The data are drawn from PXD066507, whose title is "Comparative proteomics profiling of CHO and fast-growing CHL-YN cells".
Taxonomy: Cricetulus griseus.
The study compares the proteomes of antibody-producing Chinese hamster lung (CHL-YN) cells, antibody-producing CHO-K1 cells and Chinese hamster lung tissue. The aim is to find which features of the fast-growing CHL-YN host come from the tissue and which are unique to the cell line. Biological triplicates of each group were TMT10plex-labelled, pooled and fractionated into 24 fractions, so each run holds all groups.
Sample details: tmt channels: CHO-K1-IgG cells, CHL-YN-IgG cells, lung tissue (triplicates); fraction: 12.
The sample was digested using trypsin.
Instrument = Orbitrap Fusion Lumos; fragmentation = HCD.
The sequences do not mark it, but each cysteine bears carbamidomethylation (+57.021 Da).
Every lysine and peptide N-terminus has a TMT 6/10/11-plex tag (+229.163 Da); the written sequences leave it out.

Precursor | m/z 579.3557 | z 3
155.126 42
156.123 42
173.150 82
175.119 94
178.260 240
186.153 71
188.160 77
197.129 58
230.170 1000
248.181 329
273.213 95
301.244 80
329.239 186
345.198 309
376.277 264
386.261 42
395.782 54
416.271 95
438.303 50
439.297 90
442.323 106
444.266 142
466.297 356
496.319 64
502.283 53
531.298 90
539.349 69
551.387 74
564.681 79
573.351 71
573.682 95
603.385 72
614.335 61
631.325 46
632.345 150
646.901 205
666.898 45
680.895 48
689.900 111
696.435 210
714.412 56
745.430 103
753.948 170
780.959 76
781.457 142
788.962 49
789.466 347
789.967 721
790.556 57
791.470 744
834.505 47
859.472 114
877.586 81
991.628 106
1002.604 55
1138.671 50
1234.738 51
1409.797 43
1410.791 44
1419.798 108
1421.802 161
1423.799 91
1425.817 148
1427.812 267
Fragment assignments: 376.277 = y1, 790.556 = y3, 395.782 = y3^2, 877.586 = y4, 439.297 = y4^2, 991.628 = y5, 496.319 = y5^2, 603.385 = y7^2, 646.901 = y8^2, 696.435 = y9^2, 345.198 = b1, 444.266 = b2, 531.298 = b3, 632.345 = b4, 745.430 = b5, 859.472 = b6, 680.895 = b9^2, 614.335 = b4-H2O, 416.271 = a2, 573.351 = p-H2O^3, 573.682 = p-NH3^3, 230.170 = whole tag
Peptide: DVSTLNSGKK, 0.99
Monoisotopic mass: 1735.0448 Da
Error: +0.3 ppm
Backbone bonds with an ion: 8 of 9
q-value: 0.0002
Measured neutral mass: 1735.045 Da